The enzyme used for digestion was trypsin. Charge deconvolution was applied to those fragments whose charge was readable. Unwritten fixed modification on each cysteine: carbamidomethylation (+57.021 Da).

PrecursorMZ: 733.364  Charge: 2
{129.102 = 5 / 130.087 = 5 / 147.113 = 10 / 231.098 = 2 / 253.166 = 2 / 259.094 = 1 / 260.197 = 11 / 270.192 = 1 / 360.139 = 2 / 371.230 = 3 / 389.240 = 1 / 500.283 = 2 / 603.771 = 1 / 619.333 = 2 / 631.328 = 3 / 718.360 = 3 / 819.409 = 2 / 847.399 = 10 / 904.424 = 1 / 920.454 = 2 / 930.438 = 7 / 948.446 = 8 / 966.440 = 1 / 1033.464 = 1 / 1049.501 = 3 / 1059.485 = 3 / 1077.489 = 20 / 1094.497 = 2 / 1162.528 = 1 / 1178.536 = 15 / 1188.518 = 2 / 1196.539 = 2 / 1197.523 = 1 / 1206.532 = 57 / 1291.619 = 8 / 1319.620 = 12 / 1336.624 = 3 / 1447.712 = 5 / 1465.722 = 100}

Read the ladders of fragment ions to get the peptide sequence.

Charge 2+ and m/z 733.364 put the neutral mass of the precursor at 1464.713 Da.

y series | from C-terminus | start H2O + H+ (19.018):
y1 147.113: +128.095 = K
y2 260.197: +113.084 = L/I
y3 389.240: +129.043 = E
y5 619.333: +230.093 = a gap that may be E + T, or M + V (this step gives no order)
y? 966.440: +347.107 = a gap, left open
y? 1196.539: +230.099 = a gap that may be E + T, or M + V (this step gives no order)
Last y ion to MH+: 269.18 = a gap that may be L/I + R (this step gives no order)

b series from the N-terminal end, starting value H+ (1.007):
b2 270.192: +269.185 = a gap that may be L/I + R (this step gives no order)
b4 500.283: +230.091 = a gap that may be E + T, or M + V (this step gives no order)
b5 631.328: +131.045 = M
b6 718.360: +87.032 = S
b7 847.399: +129.039 = E
b8 948.446: +101.047 = T
b9 1077.489: +129.043 = E
b10 1206.532: +129.043 = E
b11 1319.620: +113.088 = L/I
Final b -> MH+ less water: 128.09 = K

Reading, N- to C-terminus: <gap 269.185><gap 230.091>MSETEELK (unresolved stretches are given as masses). L stands for leucine or isoleucine, which have the same mass.

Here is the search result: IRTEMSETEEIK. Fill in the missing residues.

269.185: IR, 269.185 by calculation
230.091: TE, 230.090 by calculation
Its calculated mass is 1464.713 Da, and the precursor gives 1464.713.

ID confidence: secure
Identified fragments: 147.113 is y1; 260.197 is y2; 389.240 is y3; 619.333 is y5; 966.440 is y8; 1196.539 is y10; 270.192 is b2; 500.283 is b4; 631.328 is b5; 718.360 is b6; 847.399 is b7; 948.446 is b8; 1077.489 is b9; 1206.532 is b10; 603.771 is b10²⁺; 1319.620 is b11; 129.102 is y1-H2O; 130.087 is y1-NH3; 371.230 is y3-H2O; 1178.536 is y10-H2O; 253.166 is b2-NH3; 930.438 is b8-H2O; 1059.485 is b9-H2O; 1188.518 is b10-H2O; 819.409 is a7; 920.454 is a8; 1049.501 is a9; 1291.619 is a11; 1465.722 is precursor; 231.098 is internal-TE; 259.094 is internal-EE; 360.139 is internal-ETE